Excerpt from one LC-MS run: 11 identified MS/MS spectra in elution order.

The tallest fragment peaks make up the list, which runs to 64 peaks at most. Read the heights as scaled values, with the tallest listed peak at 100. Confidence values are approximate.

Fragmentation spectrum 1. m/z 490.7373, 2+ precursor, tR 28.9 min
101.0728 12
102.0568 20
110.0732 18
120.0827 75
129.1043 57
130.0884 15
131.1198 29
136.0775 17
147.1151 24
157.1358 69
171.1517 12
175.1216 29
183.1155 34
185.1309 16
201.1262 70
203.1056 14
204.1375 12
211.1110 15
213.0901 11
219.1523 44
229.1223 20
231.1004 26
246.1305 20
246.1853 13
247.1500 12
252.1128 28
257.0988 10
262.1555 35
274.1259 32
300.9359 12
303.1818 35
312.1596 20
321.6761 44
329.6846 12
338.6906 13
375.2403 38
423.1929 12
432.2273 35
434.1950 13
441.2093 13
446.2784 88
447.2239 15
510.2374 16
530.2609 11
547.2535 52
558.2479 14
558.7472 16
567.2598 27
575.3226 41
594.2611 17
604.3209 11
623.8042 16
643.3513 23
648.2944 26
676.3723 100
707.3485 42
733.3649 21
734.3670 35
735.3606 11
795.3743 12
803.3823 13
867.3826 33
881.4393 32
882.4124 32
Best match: IC(+57.02)IM(+15.99)NEGK
Posterior probability: 90%
Alternatives: none
PTMs: carbamidomethylation on C2 and oxidation on M4; Precursor error: +13.6 ppm; Cleavages seen: 7 of 7; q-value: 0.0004
Peak assignments: y1 = 147.1151 | y2 = 204.1375 | y4 = 447.2239 | y5 = 594.2611 | y6 = 707.3485 | y7 = 867.3826 | y7^2+ = 434.1950 | b2 = 274.1259 | b5 = 648.2944 | y1-18 = 129.1043 | y1-17 = 130.0884 | y5-64 = 530.2609 | y6-64 = 643.3513 | y7-64 = 803.3823 | a2 = 246.1305 | imm(E) = 102.0568

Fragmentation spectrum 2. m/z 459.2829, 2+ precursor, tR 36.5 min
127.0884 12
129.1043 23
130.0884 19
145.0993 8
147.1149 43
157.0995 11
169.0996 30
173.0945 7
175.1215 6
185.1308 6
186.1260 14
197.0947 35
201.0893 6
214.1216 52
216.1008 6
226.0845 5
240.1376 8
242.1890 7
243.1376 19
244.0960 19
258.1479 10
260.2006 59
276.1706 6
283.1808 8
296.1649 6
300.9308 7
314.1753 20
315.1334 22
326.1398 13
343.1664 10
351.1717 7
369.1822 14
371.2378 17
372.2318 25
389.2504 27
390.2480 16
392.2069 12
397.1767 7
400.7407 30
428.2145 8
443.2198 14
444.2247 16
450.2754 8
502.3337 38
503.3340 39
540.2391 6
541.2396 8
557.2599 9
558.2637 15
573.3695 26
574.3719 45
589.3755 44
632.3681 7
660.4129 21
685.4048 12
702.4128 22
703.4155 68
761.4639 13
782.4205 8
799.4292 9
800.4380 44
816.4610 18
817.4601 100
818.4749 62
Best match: VGTASLITR
Posterior probability: 99%
Alternatives: none
PTMs: none; Precursor error: +18.6 ppm; Cleavages seen: 5 of 8; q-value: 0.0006
Peak assignments: y1 = 175.1215 | y2 = 276.1706 | y5 = 589.3755 | y6 = 660.4129 | y7 = 761.4639 | b2 = 157.0995 | b3 = 258.1479 | y3-17 = 372.2318 | y8-18^2+ = 400.7407 | b3-18 = 240.1376 | a2 = 129.1043 | p-18^2+ = 450.2754
Likely co-fragmented peptide: VNEALEIK [z=2] - y1 = 147.1149 | b2 = 214.1216 | y2 = 260.2006 | b3 = 343.1664 | y4 = 502.3337 | y5 = 573.3695 | y6 = 702.4128 | y7 = 816.4610

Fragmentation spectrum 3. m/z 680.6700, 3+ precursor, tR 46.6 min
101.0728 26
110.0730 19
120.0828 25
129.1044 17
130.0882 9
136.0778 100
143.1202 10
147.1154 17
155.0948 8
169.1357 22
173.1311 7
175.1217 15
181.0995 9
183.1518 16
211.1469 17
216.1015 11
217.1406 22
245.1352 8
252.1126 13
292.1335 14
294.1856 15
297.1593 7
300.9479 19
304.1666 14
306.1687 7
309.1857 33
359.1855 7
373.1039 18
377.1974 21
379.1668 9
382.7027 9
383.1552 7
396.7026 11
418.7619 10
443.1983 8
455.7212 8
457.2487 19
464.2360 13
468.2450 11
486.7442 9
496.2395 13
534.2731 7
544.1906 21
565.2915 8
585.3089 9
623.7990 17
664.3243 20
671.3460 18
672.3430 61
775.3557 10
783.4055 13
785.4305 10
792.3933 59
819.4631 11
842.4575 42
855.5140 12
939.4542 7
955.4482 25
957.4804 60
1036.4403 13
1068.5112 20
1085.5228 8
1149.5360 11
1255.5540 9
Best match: LMNHPAQYQDGISQYFK
Posterior probability: 99%
Alternatives: none
PTMs: none; Precursor error: +15.2 ppm; Cleavages seen: 14 of 16; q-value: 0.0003
Peak assignments: y1 = 147.1154 | y2 = 294.1856 | y3 = 457.2487 | y4 = 585.3089 | y5 = 672.3430 | y6 = 785.4305 | y7 = 842.4575 | y8 = 957.4804 | y9 = 1085.5228 | b2 = 245.1352 | b3 = 359.1855 | b4 = 496.2395 | b6 = 664.3243 | b7 = 792.3933 | b7^2+ = 396.7026 | b8 = 955.4482 | b11 = 1255.5540 | y1-18 = 129.1044 | y1-17 = 130.0882 | y8-18 = 939.4542 | y9-17 = 1068.5112 | y9-18^2+ = 534.2731 | b7-17 = 775.3557 | a2 = 217.1406 | a4 = 468.2450 | int(SQ) = 216.1015 | int(NH) = 252.1126 | int(QY) = 292.1335 | int(PAQ) = 297.1593 | int(SQY) = 379.1668 | int(MNH) = 383.1552 | imm(Q) = 101.0728 | imm(H) = 110.0730 | imm(F) = 120.0828 | imm(Y) = 136.0778

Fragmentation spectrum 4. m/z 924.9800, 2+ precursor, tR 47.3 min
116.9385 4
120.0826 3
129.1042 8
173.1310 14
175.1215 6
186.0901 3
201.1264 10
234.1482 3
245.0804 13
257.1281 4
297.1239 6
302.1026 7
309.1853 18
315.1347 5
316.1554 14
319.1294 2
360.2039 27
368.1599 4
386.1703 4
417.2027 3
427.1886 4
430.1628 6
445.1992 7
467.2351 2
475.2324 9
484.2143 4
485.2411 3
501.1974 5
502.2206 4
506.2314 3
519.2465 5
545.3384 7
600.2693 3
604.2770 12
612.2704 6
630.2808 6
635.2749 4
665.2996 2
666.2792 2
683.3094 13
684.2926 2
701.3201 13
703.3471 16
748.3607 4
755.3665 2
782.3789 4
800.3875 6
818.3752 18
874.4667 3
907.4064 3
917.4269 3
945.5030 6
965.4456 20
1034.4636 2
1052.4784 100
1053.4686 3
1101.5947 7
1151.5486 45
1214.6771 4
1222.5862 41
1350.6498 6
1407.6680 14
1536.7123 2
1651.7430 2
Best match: DDKFELGVAAEEPTISK
Posterior probability: 90%
Alternatives: none
PTMs: none; Precursor error: +16.3 ppm; Cleavages seen: 7 of 16; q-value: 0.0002
Peak assignments: y2 = 234.1482 | y5 = 545.3384 | y8 = 874.4667 | y9 = 945.5030 | y11 = 1101.5947 | y12 = 1214.6771 | b4 = 506.2314 | b5 = 635.2749 | b6 = 748.3607 | y1-18 = 129.1042 | imm(F) = 120.0826

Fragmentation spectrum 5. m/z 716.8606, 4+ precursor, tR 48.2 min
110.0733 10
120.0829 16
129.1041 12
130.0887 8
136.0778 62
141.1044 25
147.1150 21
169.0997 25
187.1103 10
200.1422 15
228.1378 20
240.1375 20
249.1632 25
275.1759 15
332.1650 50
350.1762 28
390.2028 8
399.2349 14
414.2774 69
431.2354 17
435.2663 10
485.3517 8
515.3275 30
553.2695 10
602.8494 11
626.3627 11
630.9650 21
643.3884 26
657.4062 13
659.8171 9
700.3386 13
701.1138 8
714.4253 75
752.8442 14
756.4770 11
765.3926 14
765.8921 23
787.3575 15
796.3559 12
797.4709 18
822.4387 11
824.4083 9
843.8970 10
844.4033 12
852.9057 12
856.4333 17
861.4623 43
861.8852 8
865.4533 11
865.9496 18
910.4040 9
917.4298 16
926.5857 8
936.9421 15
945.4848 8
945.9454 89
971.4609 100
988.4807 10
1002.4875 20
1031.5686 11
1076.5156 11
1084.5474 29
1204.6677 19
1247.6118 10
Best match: APFGGGVHTPEMHADSLEGLM(+15.99)AQTPGLK
Posterior probability: 90%
Alternatives: none
PTMs: oxidation on M21; Precursor error: +17.4 ppm; Cleavages seen: 13 of 27; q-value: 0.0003
Peak assignments: y1 = 147.1150 | y4 = 414.2774 | y5 = 515.3275 | y6 = 643.3884 | y7 = 714.4253 | y8 = 861.4623 | y8^2+ = 431.2354 | y10 = 1031.5686 | b2 = 169.0997 | b13^2+ = 659.8171 | b15^2+ = 752.8442 | b16^2+ = 796.3559 | b17^2+ = 852.9057 | b18^2+ = 917.4298 | b19^2+ = 945.9454 | b19^3+ = 630.9650 | b20^2+ = 1002.4875 | y1-18 = 129.1041 | y1-17 = 130.0887 | y5-18^2+ = 249.1632 | y6-17 = 626.3627 | y8-64^2+ = 399.2349 | y15-17^2+ = 765.3926 | b16-18^2+ = 787.3575 | b17-18^2+ = 843.8970 | b19-18^2+ = 936.9421 | a2 = 141.1044 | imm(H) = 110.0733 | imm(F) = 120.0829 | y15-17^2+ 13C = 765.8921 | b17-18^2+ 13C = 844.4033
Likely co-fragmented peptide: VSYINGVFYDQK [z=2] - b2 = 187.1103 | y2 = 275.1759 | b3 = 350.1762 | y3 = 390.2028 | y4 = 553.2695 | y5 = 700.3386 | y7 = 856.4333

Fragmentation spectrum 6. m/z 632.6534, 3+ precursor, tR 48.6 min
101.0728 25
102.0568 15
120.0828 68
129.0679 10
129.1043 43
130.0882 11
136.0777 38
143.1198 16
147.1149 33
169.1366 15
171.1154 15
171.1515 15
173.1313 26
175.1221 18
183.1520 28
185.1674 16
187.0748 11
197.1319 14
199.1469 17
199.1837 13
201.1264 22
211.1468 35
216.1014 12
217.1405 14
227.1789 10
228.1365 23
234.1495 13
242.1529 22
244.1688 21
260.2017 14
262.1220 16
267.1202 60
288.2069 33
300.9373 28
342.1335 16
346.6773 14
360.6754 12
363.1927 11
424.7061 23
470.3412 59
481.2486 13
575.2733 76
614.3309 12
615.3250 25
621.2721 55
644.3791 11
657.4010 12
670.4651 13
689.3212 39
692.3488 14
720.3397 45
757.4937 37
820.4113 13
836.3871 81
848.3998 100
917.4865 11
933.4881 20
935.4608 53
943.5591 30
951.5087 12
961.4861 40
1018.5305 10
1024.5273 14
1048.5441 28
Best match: DREGYVQIVFNPDESK
Posterior probability: 99%
Alternatives: none
PTMs: none; Precursor error: +17.0 ppm; Cleavages seen: 10 of 15; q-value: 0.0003
Peak assignments: y1 = 147.1149 | y2 = 234.1495 | y3 = 363.1927 | y5 = 575.2733 | y6 = 689.3212 | y7 = 836.3871 | y8 = 935.4608 | y9 = 1048.5441 | b5 = 621.2721 | b6 = 720.3397 | b6^2+ = 360.6754 | b7 = 848.3998 | b7^2+ = 424.7061 | b8 = 961.4861 | b8^2+ = 481.2486 | y1-18 = 129.1043 | y1-17 = 130.0882 | a6 = 692.3488 | a7 = 820.4113 | a8 = 933.4881 | int(EG) = 187.0748 | int(VQ) = 228.1365 | int(QI) = 242.1529 | int(FN) = 262.1220 | int(PDE) = 342.1335 | imm(Q) = 101.0728 | imm(E) = 102.0568 | imm(F) = 120.0828 | imm(Y) = 136.0777

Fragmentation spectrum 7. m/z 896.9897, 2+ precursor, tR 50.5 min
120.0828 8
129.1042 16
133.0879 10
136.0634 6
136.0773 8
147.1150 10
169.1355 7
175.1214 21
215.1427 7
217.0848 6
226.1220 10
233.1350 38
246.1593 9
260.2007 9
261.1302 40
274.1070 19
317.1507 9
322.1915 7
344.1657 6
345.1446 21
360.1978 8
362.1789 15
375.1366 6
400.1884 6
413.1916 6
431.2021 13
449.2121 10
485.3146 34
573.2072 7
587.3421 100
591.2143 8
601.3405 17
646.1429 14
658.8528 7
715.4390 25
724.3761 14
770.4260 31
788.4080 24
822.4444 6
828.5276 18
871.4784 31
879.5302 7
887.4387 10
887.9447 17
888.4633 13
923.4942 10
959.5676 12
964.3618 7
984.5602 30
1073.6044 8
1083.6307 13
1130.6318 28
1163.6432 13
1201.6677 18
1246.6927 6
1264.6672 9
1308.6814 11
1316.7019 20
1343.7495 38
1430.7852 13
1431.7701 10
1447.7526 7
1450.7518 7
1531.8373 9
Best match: M(+15.99)ITSPYVITPEQLQR isolated at M+1
Posterior probability: 90%
Alternatives: none
PTMs: oxidation on M1; Cleavages seen: 9 of 14
Peak assignments: y1 = 175.1214 | y6 = 770.4260 | y7 = 871.4784 | y8 = 984.5602 | y9 = 1083.6307 | y10 = 1246.6927 | y11 = 1343.7495 | y12 = 1430.7852 | y13 = 1531.8373 | b2 = 261.1302 | b3 = 362.1789 | b4 = 449.2121 | b3-18 = 344.1657 | b4-18 = 431.2021 | a2 = 233.1350 | int(PYV) = 360.1978 | imm(Y) = 136.0773
Likely co-fragmented peptide: TDGAMDAGNMLKPMLAR [z=2] - b2 = 217.0848 | y2 = 246.1593 | b3 = 274.1070 | b4 = 345.1446 | y5 = 587.3421 | b6 = 591.2143 | y6 = 715.4390 | y7 = 828.5276 | y8 = 959.5676 | b10 = 964.3618 | y9 = 1073.6044 | y10 = 1130.6318 | y11 = 1201.6677 | y12 = 1316.7019

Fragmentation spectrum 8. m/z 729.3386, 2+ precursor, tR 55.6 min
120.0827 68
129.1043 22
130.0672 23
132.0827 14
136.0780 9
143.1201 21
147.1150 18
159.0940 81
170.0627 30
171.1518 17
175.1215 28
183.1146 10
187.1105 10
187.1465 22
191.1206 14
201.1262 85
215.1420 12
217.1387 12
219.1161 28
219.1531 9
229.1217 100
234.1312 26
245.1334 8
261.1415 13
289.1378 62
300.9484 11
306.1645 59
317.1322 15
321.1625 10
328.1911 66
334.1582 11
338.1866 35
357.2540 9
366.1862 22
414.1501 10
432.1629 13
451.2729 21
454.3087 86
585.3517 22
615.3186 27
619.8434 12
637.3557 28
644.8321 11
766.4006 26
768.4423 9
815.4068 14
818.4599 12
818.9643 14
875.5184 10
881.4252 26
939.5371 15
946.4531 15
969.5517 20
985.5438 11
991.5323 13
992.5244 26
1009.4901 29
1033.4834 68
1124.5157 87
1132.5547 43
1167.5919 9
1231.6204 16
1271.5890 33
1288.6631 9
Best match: WFDQDEWIYR
Posterior probability: 99%
Alternatives: none
PTMs: none; Precursor error: +14.7 ppm; Cleavages seen: 9 of 9; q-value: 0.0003
Peak assignments: y1 = 175.1215 | y2 = 338.1866 | y3 = 451.2729 | y4 = 637.3557 | y5 = 766.4006 | y6 = 881.4252 | y7 = 1009.4901 | y8 = 1124.5157 | y9 = 1271.5890 | b2 = 334.1582 | y2-17 = 321.1625 | a2 = 306.1645 | imm(F) = 120.0827 | imm(Y) = 136.0780 | imm(W) = 159.0940

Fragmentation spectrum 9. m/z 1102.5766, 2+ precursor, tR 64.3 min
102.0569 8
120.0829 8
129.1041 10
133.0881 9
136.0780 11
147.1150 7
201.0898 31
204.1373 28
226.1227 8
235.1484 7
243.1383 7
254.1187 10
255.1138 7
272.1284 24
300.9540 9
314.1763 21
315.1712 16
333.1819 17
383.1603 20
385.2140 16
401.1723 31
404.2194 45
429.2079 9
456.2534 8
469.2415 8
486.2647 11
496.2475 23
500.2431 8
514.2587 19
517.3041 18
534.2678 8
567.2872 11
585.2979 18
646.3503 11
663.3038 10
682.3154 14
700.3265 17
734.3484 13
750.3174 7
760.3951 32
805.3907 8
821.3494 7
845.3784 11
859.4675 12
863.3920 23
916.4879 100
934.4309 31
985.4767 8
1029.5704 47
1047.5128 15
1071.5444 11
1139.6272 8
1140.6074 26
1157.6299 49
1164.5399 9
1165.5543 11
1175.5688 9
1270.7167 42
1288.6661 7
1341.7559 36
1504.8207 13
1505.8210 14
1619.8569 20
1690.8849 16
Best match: EAAELADYAIQIGVNEIAEGK
Posterior probability: 99%
Alternatives: none
PTMs: none; Precursor error: +17.1 ppm; Cleavages seen: 19 of 20; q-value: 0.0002
Peak assignments: y1 = 147.1150 | y2 = 204.1373 | y3 = 333.1819 | y4 = 404.2194 | y5 = 517.3041 | y6 = 646.3503 | y7 = 760.3951 | y8 = 859.4675 | y9 = 916.4879 | y10 = 1029.5704 | y11 = 1157.6299 | y12 = 1270.7167 | y13 = 1341.7559 | y14 = 1504.8207 | y15 = 1619.8569 | y16 = 1690.8849 | b2 = 201.0898 | b3 = 272.1284 | b4 = 401.1723 | b5 = 514.2587 | b6 = 585.2979 | b7 = 700.3265 | b8 = 863.3920 | b9 = 934.4309 | b10 = 1047.5128 | b11 = 1175.5688 | b12 = 1288.6661 | y1-18 = 129.1041 | y3-18 = 315.1712 | y11-18 = 1139.6272 | y11-17 = 1140.6074 | b3-18 = 254.1187 | b4-18 = 383.1603 | b5-18 = 496.2475 | b6-18 = 567.2872 | b7-18 = 682.3154 | b8-18 = 845.3784 | a1 = 102.0569 | a5 = 486.2647 | int(EL) = 243.1383 | int(AEL) = 314.1763 | int(AAEL) = 385.2140 | int(VNEI) = 456.2534 | imm(Y) = 136.0780 | y14 13C = 1505.8210

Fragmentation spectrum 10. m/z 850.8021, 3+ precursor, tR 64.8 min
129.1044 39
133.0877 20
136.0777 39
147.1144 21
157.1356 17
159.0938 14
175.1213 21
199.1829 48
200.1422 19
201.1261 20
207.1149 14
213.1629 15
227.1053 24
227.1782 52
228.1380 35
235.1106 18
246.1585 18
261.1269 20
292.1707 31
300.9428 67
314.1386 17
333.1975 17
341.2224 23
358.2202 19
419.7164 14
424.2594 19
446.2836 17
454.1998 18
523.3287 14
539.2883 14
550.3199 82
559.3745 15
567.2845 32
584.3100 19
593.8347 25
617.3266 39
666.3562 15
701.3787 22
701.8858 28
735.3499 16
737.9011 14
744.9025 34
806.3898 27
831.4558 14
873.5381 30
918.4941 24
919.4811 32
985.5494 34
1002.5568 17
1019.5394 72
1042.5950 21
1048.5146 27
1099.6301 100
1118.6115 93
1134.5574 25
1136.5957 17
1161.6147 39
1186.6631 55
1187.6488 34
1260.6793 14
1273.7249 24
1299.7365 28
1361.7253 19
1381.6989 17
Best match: ILMLENSTYSVISPESGAVILWK
Posterior probability: 90%
Alternatives: none
PTMs: none; Precursor error: +15.4 ppm; Cleavages seen: 10 of 22; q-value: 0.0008
Peak assignments: y1 = 147.1144 | y2 = 333.1975 | y3 = 446.2836 | y4 = 559.3745 | y8 = 873.5381 | y10 = 1099.6301 | y10^2+ = 550.3199 | y11 = 1186.6631 | y11^2+ = 593.8347 | y12 = 1299.7365 | b2 = 227.1782 | b3 = 358.2202 | y1-18 = 129.1044 | y9-17 = 985.5494 | b9-17 = 1048.5146 | b10-18 = 1134.5574 | a2 = 199.1829 | int(SPE) = 314.1386 | imm(Y) = 136.0777 | imm(W) = 159.0938
Likely co-fragmented peptide: NLLTVLELANEM(+15.99)VAR [z=2] - y1 = 175.1213 | b2 = 228.1380 | y2 = 246.1585 | b3 = 341.2224 | y6 = 735.3499 | y7 = 806.3898 | y8 = 919.4811 | y10 = 1161.6147 | y11 = 1260.6793 | y12 = 1361.7253

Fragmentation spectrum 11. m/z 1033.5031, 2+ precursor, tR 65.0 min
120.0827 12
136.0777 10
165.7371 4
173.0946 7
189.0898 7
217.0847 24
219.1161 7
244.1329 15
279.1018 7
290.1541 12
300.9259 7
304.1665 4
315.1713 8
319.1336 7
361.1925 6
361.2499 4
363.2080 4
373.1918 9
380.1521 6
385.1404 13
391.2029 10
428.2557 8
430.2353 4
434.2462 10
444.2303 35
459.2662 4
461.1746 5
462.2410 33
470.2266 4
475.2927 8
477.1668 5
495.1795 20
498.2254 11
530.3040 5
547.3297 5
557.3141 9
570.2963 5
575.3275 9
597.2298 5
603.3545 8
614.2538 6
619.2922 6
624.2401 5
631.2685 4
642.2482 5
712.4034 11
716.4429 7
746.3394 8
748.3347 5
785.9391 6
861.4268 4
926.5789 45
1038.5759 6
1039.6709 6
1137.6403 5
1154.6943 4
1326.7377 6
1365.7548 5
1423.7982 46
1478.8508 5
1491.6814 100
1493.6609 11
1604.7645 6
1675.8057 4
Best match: TAAFAIPMC(+57.02)EIIEWEER
Posterior probability: 99%
Alternatives: none
PTMs: carbamidomethylation on C9; Precursor error: +12.9 ppm; Cleavages seen: 9 of 16; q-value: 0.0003
Peak assignments: y2 = 304.1665 | y4 = 619.2922 | y5 = 748.3347 | y6 = 861.4268 | y11 = 1491.6814 | y11^2+ = 746.3394 | y12 = 1604.7645 | y13 = 1675.8057 | b2 = 173.0946 | b3 = 244.1329 | b4 = 391.2029 | b5 = 462.2410 | b6 = 575.3275 | b4-18 = 373.1918 | b5-18 = 444.2303 | b6-18 = 557.3141 | a4 = 363.2080 | a5 = 434.2462 | a6 = 547.3297 | int(AAF) = 290.1541 | int(AAFA) = 361.1925 | int(PMC(+57.02)EI) = 631.2685 | imm(F) = 120.0827

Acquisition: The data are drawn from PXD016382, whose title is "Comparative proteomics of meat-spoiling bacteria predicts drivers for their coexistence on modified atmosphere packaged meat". Recorded for this sample: material: bacterial cells; medium: meat simulation medium; time: exponential growth phase. Digestion was done with trypsin. Mass spectrometer: Q Exactive HF-X. Fragmentation method: HCD.